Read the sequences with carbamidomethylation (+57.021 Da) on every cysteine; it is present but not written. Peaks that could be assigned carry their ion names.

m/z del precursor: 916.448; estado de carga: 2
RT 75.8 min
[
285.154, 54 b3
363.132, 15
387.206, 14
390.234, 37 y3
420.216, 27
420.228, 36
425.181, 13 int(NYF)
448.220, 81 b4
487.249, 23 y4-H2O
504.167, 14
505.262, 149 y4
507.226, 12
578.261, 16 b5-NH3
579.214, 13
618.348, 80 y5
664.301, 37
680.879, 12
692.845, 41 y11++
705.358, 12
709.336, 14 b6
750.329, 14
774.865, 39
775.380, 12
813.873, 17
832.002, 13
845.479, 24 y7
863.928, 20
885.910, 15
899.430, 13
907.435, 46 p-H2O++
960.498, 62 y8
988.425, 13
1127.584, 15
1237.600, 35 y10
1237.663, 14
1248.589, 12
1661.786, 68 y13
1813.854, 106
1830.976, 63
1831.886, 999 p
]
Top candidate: GINYFNYDQVIDKDK
Confidence: firm, 99%
Formula: C83H122N20O27
Intensity explained: 76%
Bonds covered: 10 of 14
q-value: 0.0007
Precursor neutral mass: 1830.881 Da
Termini: one end was not made by the enzyme

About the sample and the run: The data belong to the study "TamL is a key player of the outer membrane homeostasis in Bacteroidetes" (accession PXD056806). This one is from Flavobacterium johnsoniae. Sample details: medium: CYE medium. Peptides were generated by digestion with trypsin. Tandem mass spectra were obtained on timsTOF Pro.